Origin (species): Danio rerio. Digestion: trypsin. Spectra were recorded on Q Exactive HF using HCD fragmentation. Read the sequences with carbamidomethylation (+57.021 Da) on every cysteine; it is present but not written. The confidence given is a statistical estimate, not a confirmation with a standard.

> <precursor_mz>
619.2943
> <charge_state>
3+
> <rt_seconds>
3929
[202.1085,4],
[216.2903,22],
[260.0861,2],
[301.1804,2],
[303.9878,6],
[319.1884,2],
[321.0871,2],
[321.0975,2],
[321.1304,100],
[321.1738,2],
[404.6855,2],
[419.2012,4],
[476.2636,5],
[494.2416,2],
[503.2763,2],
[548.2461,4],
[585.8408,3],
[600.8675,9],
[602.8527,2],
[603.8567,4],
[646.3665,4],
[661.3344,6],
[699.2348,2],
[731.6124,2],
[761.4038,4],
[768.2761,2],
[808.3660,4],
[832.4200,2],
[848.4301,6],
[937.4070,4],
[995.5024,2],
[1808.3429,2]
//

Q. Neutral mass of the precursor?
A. The m/z less the proton mass (1.00728), all multiplied by 3, is 1854.861 Da.

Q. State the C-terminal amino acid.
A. R (arginine).

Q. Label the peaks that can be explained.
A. 476.26 [y4], 646.37 [y6], 761.40 [y7], 848.43 [y8], 419.20 [b3], 548.25 [b4], 661.33 [b5], 808.37 [b6], 404.69 [b6^2+], 937.41 [b7]

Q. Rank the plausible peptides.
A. RFDEIM[Oxidation]EASDGIMVAR [high, 99%]